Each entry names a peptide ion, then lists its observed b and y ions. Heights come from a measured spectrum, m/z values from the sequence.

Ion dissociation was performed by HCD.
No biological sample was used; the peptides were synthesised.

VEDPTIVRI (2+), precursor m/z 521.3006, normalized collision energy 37
229.12	19	b2
288.20	5	y2
344.15	6	b3
349.73	10	y6++
387.27	12	y3
500.36	12	y4
601.40	21	y5
698.46	100	y6
813.48	19	y7
942.53	7	y8

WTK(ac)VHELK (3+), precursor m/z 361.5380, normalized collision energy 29
147.11	87	y1
260.20	60	y2
263.65	11	y4++
288.13	4	b2
313.19	10	y5++
389.24	41	y3
398.24	42	y6++
412.21	1	b6++
448.76	56	y7++
526.30	87	y4
625.37	100	y5
694.37	3	b5
795.47	20	y6

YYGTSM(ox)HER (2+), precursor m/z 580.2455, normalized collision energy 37
175.12	35	y1
304.16	12	y2
327.13	21	b2
338.15	16	y5++
384.16	7	b3
388.67	9	y6++
417.18	14	y7++
441.22	28	y3
498.71	23	y8++
588.26	9	y4
675.29	23	y5
776.34	12	y6
833.36	100	y7
996.42	23	y8

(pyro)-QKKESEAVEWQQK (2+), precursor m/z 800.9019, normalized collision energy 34
147.11	32	y1
240.13	100	b2
275.17	61	y2
368.23	48	b3
403.23	37	y3
442.23	3	b8++
497.27	91	b4
584.30	27	b5
589.31	96	y4
599.79	7	b10++
663.82	10	b11++
681.34	30	y11++
713.35	37	b6
718.35	81	y5
784.38	37	b7
817.42	38	y6
883.45	48	b8
888.46	53	y7
1012.49	52	b9
1017.50	25	y8
1104.53	69	y9
1198.57	29	b10
1233.57	39	y10
1326.63	21	b11
1361.67	4	y11
1454.69	4	b12

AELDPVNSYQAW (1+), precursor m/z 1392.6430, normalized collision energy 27
201.09	8	b2
205.10	3	y1
276.13	2	y2
314.17	3	b3
404.19	11	y3
429.20	22	b4
526.25	12	b5
567.26	6	y4
625.32	44	b6
654.29	5	y5
739.36	43	b7
768.33	19	y6
826.39	73	b8
964.45	100	y8
989.46	67	b9
1079.48	6	y9
1117.52	63	b10
1188.55	84	b11
1192.56	5	y10

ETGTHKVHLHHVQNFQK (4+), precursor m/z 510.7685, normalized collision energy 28
147.11	22	y1
231.10	16	b2
275.17	4	y2
288.12	2	b3
332.67	3	y5++
382.21	18	y6++
422.24	5	y3
426.55	2	b11+++
429.90	11	y10+++
450.74	30	y7++
459.58	2	b12+++
462.92	4	y11+++
502.27	89	b9++
505.62	15	y12+++
519.27	18	y8++
536.28	24	y4
540.28	3	b14+++
551.30	34	y13+++
570.80	4	b10++
575.81	18	y9++
584.98	9	y14+++
589.30	17	b15+++
603.99	100	y15+++
631.99	12	b16+++
637.67	42	y16+++
639.33	10	b11++
644.34	21	y10++
664.34	38	y5
693.87	12	y11++
752.89	2	b13++
753.39	2	b7
757.92	4	y12++
763.41	19	y6
809.91	3	b14++
883.45	6	b15++
900.47	7	y7

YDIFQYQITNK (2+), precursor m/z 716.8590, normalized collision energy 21
147.11	9	y1
261.16	22	y2
279.10	48	b2
362.20	51	y3
392.18	60	b3
447.74	1	y7++
475.29	27	y4
521.27	9	y8++
539.25	19	b4
577.81	38	y9++
603.35	29	y5
635.33	2	y10++
667.31	28	b5
766.41	76	y6
830.37	14	b6
894.47	67	y7
958.43	14	b7
1041.54	100	y8
1071.51	20	b8
1154.62	25	y9
1172.56	7	b9
1269.65	9	y10
1286.61	4	b10

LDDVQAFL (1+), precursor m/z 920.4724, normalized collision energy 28
132.10	3	y1
229.12	10	b2
279.17	18	y2
344.15	100	b3
443.21	52	b4
478.27	25	y4
571.27	40	b5
642.31	85	b6
789.38	30	b7

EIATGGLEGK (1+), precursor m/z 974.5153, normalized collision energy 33
147.11	9	y1
204.13	49	y2
243.13	28	b2
314.17	15	b3
333.18	57	y3
415.22	8	b4
446.26	40	y4
472.24	4	b5
503.28	53	y5
529.26	51	b6
560.30	100	y6
642.35	19	b7
661.35	96	y7
732.39	76	y8
771.39	11	b8
828.41	4	b9
845.47	10	y9

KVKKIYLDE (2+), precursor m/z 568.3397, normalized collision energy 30
148.06	21	y1
228.17	17	b2
263.09	65	y2
356.27	16	b3
376.17	12	y3
437.30	56	b7++
484.36	15	b4
494.81	100	b8++
597.44	27	b5
760.51	23	b6
780.41	37	y6
873.59	36	b7
908.51	67	y7
1007.58	37	y8